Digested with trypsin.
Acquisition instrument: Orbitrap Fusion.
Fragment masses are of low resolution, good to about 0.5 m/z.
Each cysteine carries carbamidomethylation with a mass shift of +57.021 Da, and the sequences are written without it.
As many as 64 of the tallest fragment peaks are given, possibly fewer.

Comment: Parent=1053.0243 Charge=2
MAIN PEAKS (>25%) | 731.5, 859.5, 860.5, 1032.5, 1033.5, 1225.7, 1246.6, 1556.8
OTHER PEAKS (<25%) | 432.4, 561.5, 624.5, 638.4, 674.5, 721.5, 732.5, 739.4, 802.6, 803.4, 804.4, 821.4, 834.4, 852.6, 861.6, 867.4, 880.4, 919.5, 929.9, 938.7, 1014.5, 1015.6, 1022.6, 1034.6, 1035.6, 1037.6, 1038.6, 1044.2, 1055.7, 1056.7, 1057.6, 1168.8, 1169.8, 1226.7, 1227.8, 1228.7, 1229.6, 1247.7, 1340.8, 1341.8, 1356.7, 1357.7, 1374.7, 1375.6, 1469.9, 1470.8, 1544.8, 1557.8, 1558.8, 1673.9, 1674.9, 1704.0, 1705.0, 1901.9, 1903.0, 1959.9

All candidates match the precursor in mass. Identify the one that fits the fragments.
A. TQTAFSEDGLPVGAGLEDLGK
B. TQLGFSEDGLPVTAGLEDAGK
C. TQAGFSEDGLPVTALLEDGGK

The peptide is TQTAFSEDGLPVGAGLEDLGK (A). The matched b and y ions number 21 for A, 6 for B and 6 for C.

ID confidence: 0.99
Peak labels:
- 1032.5: b(10)-H2O
- 859.5: y(9)
- 1033.5: b(10)-H2O 13C
- 731.5: y(7)
- 860.5: y(9) 13C
- 1246.6: b(12)
- 1225.7: y(13)
- 1556.8: y(16)
- 1044.2: parent-H2O++
- 1247.7: b(12) 13C
- 1340.8: y(14)
- 1226.7: y(13) 13C
- 938.7: y(19)++
- 1557.8: y(16) 13C
- 1341.8: y(14) 13C
- 1374.7: b(14)
- 1037.6: y(11)-H2O
- 1022.6: a(10)
- 802.6: y(8)
- 1228.7: b(12)-H2O
- 1704.0: y(17)
- 1673.9: b(17)
- 732.5: y(7) 13C
- 561.5: y(5)
- 1705.0: y(17) 13C
- 880.4: b(8)
- 1375.6: b(14) 13C
- 919.5: b(9)-H2O
- 1168.8: y(12)
- 1901.9: b(19)
- 1903.0: b(19) 13C
- 1356.7: b(14)-H2O
- 1469.9: y(15)
- 674.5: y(6)
- 1055.7: y(11)
- 432.4: y(4)
- 1674.9: b(17) 13C
- 1169.8: y(12) 13C
- 1544.8: b(16)